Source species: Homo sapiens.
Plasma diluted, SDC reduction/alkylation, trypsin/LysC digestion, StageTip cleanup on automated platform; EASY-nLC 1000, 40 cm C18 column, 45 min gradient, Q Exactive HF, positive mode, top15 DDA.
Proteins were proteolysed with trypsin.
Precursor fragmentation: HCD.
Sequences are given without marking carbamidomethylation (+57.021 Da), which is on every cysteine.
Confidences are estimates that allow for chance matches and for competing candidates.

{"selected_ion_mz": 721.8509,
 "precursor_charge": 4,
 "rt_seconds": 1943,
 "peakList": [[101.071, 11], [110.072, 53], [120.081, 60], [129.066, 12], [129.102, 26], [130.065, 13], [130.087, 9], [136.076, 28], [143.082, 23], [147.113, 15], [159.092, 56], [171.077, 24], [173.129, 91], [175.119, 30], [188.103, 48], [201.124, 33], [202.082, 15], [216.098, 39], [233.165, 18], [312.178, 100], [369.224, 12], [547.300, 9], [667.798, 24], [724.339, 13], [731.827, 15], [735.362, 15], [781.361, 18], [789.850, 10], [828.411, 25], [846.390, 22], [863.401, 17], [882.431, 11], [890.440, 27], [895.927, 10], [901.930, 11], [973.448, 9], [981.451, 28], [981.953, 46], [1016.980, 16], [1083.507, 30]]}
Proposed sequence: NTWSILHTQ[+0.9840]GALVQGGYGHSSVYDHR
Match confidence: 0.85
Other contenders: something unlisted, probability 0.15
Modifications: deamidation on Q9
Error: +2.0 ppm
Intensity explained: 61%
Cleavages seen: 10 of 25
Source protein: Attractin (ATRN, O75882)
Residues: 485-510
Species: Homo sapiens
Measured neutral mass: 2883.374 Da
Order not shown by the fragments: N1-T2, S4-H7, T8-Q9, G10-L12, G15-H19, S20-D24
Ion assignments: 101.071 [imm. Q]; 110.072 [imm. H]; 129.066 [int. GA]; 136.076 [imm. Y]; 159.092 [imm. W]; 173.129 [int. SI-CO]; 175.119 [y1]; 188.103 [a2]; 201.124 [int. SI]; 216.098 [b2]; 312.178 [y2]; 667.798 [y12 2+]; 731.827 [y13 2+]; 781.361 [y14 2+]; 828.411 [y23 3+]; 863.401 [y7]; 890.440 [y24 3+]; 901.930 [y17 2+]; 1016.980 [y19 2+]